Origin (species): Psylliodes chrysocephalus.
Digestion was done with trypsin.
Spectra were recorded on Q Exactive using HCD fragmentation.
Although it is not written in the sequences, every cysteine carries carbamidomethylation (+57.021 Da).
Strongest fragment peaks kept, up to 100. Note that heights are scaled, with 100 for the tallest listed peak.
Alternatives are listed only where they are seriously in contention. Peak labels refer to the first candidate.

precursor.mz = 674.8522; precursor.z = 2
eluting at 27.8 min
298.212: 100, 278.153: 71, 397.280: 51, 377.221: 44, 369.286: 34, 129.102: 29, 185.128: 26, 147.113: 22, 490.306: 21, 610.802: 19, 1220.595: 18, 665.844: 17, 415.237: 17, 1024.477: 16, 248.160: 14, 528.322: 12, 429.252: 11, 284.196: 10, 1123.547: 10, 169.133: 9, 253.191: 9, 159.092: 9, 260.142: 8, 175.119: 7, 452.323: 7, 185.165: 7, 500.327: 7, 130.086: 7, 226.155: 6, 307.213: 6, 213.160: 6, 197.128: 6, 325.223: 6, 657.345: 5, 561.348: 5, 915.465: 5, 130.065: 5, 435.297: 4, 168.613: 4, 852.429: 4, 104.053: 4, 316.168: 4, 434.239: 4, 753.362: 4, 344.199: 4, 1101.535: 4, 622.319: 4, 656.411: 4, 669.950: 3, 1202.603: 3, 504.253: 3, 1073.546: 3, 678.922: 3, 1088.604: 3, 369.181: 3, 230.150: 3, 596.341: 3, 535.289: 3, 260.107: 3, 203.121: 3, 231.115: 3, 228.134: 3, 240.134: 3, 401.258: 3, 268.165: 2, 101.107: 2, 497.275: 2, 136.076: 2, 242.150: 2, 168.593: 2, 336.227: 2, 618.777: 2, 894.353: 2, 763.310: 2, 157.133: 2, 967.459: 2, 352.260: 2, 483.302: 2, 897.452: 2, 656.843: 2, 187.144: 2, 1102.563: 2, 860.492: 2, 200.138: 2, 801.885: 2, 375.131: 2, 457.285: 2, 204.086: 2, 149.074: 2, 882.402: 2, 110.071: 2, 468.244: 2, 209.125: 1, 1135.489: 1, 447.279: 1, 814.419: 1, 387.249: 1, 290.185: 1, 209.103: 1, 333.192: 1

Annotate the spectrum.
147.113 (y1 +K), 248.160 (y2 +T), 434.239 (y3 +W), 535.289 (y4 +T), 622.319 (y5 +S), 753.362 (y6 +M), 852.429 (y7 +V), 967.459 (y8 +D), 1024.477 (y9 +G), 1123.547 (y10 +V), 1220.595 (y11 +P), 610.802 (y11++), 226.155 (b2 +KP), 325.223 (b3 +V), 497.275 (b5 +GD), 596.341 (b6 +V), 814.419 (b8 +MS), 915.465 (b9 +T), 1101.535 (b10 +W), 1202.603 (b11 +T), 129.102 (y1-H2O), 130.086 (y1-NH3), 230.150 (y2-H2O), 209.125 (b2-NH3), 307.213 (b3-H2O), 897.452 (b9-H2O), 101.107 (a1), 1073.546 (a10), 665.844 (prec-H2O++), 468.244 (internal PVGDV), 104.053 (Imm-M), 159.092 (Imm-W)

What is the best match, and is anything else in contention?
KPVGDVMSTWTK
Reliability: firm

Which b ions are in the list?
b2, b3, b5, b6, b8, b9, b10 and b11.

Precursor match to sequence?
theoretical_mz=674.8501; error=+3.1 ppm.

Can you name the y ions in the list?
y1, y2, y3, y4, y5, y6, y7, y8, y9, y10 and y11.